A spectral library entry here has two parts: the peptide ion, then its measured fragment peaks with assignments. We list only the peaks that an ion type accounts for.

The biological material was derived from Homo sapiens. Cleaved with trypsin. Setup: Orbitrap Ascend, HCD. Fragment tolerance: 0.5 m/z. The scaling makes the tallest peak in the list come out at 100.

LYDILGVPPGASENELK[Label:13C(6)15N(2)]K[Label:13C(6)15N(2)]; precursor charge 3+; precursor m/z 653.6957
249.07  12 a2 | 277.21  4 b2 | 392.17  18 b3 |
393.12  3 b3 iso1 | 544.67  13 y10^2+ | 593.27  100 y11^2+ |
642.89  3 y12^2+ | 647.51  4 y5 | 934.62  3 y8 |
991.60  5 y9 | 1088.61  12 y10 | 1185.68  23 y11
Confidence: confident, 99%

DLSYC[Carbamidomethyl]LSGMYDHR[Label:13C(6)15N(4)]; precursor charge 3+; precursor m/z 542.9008
136.01  14 imm. Y | 185.08  12 y1 | 201.09  100 a2 |
229.07  23 b2 | 298.04  6 b3-H2O | 316.15  11 b3 |
322.18  59 y2 | 411.09  19 b7-H2O^2+ | 438.12  10 y7^2+ or y10^3+ |
565.84  7 y9-H2O^2+ | 574.89  17 y9^2+ | 600.38  17 y4 |
699.72  14 y11^2+ | 770.35  8 y6-H2O | 788.37  38 y6 |
789.48  22 y6 iso1 | 875.43  86 y7 | 876.43  7 y7 iso1 |
988.58  27 y8 | 1148.47  14 y9
Confidence: confident, 99%

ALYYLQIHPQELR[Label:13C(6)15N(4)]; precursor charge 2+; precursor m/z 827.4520
136.25  29 imm. Y | 185.14  37 y1 or b2 | 298.16  30 y2 |
348.19  51 b3 | 652.40  100 y5 | 752.50  31 b6 |
789.55  95 y6 | 902.56  47 y7 | 1030.60  70 y8 |
1126.63  38 y9-NH3 | 1143.65  39 y9 | 1227.70  36 b10 |
1306.69  28 y10
Confidence: confident, 99%

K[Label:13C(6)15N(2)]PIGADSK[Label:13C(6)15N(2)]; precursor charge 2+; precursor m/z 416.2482
137.06  45 y1-H2O | 155.13  15 y1 | 234.04  15 b2 |
242.14  100 y2 | 357.21  18 y3 | 407.25  22 p-H2O^2+ |
590.42  21 b6 | 598.34  24 y6 | 677.46  12 b7 |
695.48  56 y7
Confidence: confident, 99%

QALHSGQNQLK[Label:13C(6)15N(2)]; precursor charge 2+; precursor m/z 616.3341
137.14  12 y1-H2O | 155.19  18 y1 | 182.05  10 b2-H2O |
313.26  10 b3 | 552.25  7 y10^2+ | 607.61  100 p-H2O^2+ |
782.52  41 y7 | 919.50  21 y8 | 947.41  15 b9-NH3 |
1032.70  16 y9 | 1059.58  7 b10-H2O
Confidence: confident, 99%